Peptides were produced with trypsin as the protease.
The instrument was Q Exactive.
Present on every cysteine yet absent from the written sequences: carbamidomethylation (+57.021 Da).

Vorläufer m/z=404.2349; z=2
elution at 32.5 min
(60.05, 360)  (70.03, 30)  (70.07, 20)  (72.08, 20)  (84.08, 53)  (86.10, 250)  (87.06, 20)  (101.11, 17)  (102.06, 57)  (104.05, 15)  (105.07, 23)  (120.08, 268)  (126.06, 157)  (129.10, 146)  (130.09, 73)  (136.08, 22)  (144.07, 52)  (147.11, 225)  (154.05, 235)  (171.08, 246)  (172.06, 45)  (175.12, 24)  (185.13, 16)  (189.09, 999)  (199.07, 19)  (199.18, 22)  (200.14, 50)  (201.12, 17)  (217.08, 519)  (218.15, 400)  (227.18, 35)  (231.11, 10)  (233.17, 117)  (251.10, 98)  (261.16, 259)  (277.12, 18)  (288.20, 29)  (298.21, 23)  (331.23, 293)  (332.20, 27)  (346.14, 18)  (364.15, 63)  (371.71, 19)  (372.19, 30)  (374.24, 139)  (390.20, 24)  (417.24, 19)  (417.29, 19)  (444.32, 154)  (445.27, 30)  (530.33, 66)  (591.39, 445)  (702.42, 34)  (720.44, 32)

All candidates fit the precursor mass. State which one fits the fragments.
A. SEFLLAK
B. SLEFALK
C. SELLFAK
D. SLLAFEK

A, that is, SEFLLAK. Matches among the b and y ions: 8 for A, 4 for B, 5 for C and 3 for D.

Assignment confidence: 0.99
Labelled peaks: {"a1": 60.05, "K-17 immonium": 84.08, "L/I immonium": 86.10, "K immonium": 101.11, "E immonium": 102.06, "F immonium": 120.08, "y1-18": 129.10, "y1-17": 130.09, "y1": 147.11, "int(LA)": 185.13, "a2": 189.09, "b2-18": 199.07, "int(LL-28)": 199.18, "y2-18": 200.14, "y2-17": 201.12, "b2": 217.08, "y2": 218.15, "int(LL)": 227.18, "int(FL-28)": 233.17, "int(FL)": 261.16, "int(EF)": 277.12, "int(LLA)": 298.21, "y3": 331.23, "b3-18": 346.14, "b3": 364.15, "int(EFL-18)": 372.19, "int(FLL)": 374.24, "int(EFL)": 390.20, "y4": 444.32, "y5": 591.39, "y6-18": 702.42, "y6": 720.44}